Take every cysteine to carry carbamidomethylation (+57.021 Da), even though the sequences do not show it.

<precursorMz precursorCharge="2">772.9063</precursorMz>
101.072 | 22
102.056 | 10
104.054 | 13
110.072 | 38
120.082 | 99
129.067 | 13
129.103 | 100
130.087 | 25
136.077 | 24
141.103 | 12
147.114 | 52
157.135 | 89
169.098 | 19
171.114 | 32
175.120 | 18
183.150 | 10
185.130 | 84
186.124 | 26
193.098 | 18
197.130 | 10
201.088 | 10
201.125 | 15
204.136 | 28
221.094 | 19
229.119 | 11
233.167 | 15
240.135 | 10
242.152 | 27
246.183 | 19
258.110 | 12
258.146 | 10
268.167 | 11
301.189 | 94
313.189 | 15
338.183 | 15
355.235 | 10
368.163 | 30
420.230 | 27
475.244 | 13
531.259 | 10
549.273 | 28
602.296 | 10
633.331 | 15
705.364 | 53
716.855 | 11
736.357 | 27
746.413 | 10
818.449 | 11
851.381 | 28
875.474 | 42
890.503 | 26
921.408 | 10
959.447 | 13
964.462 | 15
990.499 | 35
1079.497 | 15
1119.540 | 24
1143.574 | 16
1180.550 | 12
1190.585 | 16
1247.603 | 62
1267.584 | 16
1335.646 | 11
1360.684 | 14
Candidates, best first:
1) AIIGAEDGLGVECLK [99%]
Formula: C66H113N17O23S; Share of listed intensity explained: 45%; Taxon: Candida albicans; Neutral mass: 1543.798 Da; Residues the ladder does not order: A1-I2, G10-V11, C13-L14
Fragment assignments:
101.072 | 22 <unknown>
102.056 | 10 <imm. E>
104.054 | 13 <unknown>
110.072 | 38 <unknown>
120.082 | 99 <unknown>
129.067 | 13 <unknown>
129.103 | 100 <y1-H2O>
130.087 | 25 <y1-NH3>
136.077 | 24 <unknown>
141.103 | 12 <unknown>
147.114 | 52 <y1>
157.135 | 89 <a2>
169.098 | 19 <unknown>
171.114 | 32 <unknown>
175.120 | 18 <unknown>
183.150 | 10 <unknown>
185.130 | 84 <b2>
186.124 | 26 <unknown>
193.098 | 18 <unknown>
197.130 | 10 <unknown>
201.088 | 10 <unknown>
201.125 | 15 <unknown>
204.136 | 28 <unknown>
221.094 | 19 <unknown>
229.119 | 11 <unknown>
233.167 | 15 <unknown>
240.135 | 10 <unknown>
242.152 | 27 <int. IGA>
246.183 | 19 <unknown>
258.110 | 12 <int. GAE>
258.146 | 10 <unknown>
268.167 | 11 <unknown>
301.189 | 94 <unknown>
313.189 | 15 <unknown>
338.183 | 15 <unknown>
355.235 | 10 <b4>
368.163 | 30 <unknown>
420.230 | 27 <y3>
475.244 | 13 <unknown>
531.259 | 10 <y4-H2O>
549.273 | 28 <y4>
602.296 | 10 <unknown>
633.331 | 15 <unknown>
705.364 | 53 <y6>
716.855 | 11 <unknown>
736.357 | 27 <unknown>
746.413 | 10 <unknown>
818.449 | 11 <y7>
851.381 | 28 <unknown>
875.474 | 42 <y8>
890.503 | 26 <unknown>
921.408 | 10 <unknown>
959.447 | 13 <unknown>
964.462 | 15 <unknown>
990.499 | 35 <y9>
1079.497 | 15 <unknown>
1119.540 | 24 <y10>
1143.574 | 16 <unknown>
1180.550 | 12 <unknown>
1190.585 | 16 <y11>
1247.603 | 62 <y12>
1267.584 | 16 <unknown>
1335.646 | 11 <unknown>
1360.684 | 14 <y13>
Another precursor seems to contribute: KEFIDLSSQSTDIDFNHYR/3 at m/z 772.37, with y1 175.120, b2 258.146, y2 338.183, y3 475.244, b5 633.331, y5 736.357, b6 746.413, y6 851.381, y8 1079.497, y9 1180.550, y10 1267.584

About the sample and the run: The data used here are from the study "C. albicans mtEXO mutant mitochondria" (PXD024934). The sample was taken from Candida albicans. Recorded for this sample: material: isolated mitochondria; extract: FASP trypsin digest. The peptides result from digestion with trypsin. Run on LTQ Orbitrap Elite, fragmented with HCD.